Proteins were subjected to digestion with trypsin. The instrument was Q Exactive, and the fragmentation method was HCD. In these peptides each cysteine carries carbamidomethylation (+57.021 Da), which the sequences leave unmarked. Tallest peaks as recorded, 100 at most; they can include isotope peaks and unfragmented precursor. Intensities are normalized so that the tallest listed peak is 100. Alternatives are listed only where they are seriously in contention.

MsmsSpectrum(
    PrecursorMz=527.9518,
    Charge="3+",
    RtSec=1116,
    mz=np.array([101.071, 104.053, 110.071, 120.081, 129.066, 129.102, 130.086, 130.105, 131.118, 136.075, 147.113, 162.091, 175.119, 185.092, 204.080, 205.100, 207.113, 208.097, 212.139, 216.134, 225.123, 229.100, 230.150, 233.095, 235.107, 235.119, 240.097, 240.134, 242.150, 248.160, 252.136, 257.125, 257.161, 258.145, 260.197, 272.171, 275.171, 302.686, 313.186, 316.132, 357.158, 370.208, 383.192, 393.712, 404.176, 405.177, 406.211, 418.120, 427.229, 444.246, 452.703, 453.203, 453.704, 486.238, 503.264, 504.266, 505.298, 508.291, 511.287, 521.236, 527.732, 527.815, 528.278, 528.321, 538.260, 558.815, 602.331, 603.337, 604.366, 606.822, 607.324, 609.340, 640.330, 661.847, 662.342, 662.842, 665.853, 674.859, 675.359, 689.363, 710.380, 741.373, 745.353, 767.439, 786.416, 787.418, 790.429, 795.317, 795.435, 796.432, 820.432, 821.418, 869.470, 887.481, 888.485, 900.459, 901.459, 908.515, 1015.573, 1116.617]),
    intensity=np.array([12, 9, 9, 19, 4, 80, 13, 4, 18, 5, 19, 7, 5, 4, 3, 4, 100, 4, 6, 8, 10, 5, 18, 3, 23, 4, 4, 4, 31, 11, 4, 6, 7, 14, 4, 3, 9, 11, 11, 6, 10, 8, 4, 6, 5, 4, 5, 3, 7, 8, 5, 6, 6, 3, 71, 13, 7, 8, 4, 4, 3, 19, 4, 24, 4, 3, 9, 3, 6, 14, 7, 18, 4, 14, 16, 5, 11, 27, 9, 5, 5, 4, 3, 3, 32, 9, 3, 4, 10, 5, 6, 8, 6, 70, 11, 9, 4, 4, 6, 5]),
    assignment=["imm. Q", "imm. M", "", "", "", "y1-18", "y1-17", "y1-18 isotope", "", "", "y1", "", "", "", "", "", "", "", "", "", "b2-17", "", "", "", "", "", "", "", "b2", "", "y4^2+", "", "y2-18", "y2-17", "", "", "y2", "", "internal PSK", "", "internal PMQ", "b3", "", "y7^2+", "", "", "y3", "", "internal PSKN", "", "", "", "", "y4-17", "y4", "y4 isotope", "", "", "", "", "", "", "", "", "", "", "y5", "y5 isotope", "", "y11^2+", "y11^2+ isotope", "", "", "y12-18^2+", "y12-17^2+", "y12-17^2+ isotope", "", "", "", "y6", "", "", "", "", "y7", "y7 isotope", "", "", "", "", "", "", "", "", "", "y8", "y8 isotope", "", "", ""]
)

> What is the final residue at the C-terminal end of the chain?
K, that is, lysine.

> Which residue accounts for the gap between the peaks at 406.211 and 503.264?
A gap of 97.053 fits proline (P), residue mass 97.053.

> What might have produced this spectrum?
IQQPSKNPSVPMQK
Match probability: 0.99
Could also be: none close
Looks chimeric with: SFMTTKPADVKETK (3+), giving 235.107 [b2]; 248.160 [y2]; 505.298 [y4]; 604.366 [y5]; 790.429 [y7]; 887.481 [y8]; 1015.573 [y9]; 1116.617 [y10]